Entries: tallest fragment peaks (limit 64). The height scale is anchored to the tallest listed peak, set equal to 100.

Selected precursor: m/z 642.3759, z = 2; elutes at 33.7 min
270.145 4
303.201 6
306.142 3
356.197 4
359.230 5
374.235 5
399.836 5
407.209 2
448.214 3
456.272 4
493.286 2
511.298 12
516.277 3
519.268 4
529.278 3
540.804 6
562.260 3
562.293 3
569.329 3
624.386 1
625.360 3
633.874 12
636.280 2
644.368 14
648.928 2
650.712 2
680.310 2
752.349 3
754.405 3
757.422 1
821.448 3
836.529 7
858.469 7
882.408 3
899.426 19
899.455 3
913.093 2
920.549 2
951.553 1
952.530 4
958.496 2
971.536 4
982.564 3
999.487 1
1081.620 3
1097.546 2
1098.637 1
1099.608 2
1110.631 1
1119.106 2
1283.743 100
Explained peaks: 303.201 -> y3 | 374.235 -> y4 | 448.214 -> b4 | 511.298 -> y5 | 529.278 -> b5-H2O | 540.804 -> b10^2 | 569.329 -> b11^2 | 624.386 -> y6 | 633.874 -> prec-NH3^2 | 836.529 -> y8 | 951.553 -> y9 | 1081.620 -> y10-NH3 | 1098.637 -> y10 | 1283.743 -> prec
Assignment: KGFDVLIHAVGK 99%
Modifications: none
Molecular formula: C60H98N16O15
Monoisotopic mass: 1282.7398 Da
Precursor mass error: -2.0 ppm
Explained intensity: 55%
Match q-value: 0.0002
Protein: Glycosyltransferase (CCNA_03277, A0A0H3CEG8)
Observed mass: 1282.737 Da
Stretches of unproven order: K1-G2, V5-L6

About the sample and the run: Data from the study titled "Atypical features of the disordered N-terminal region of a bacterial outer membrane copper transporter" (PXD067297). Source species: Caulobacter vibrioides NA1000. Recorded for this sample: strain: NA1000; medium: PYE. Digestion was done with trypsin. Instrument: timsTOF Pro.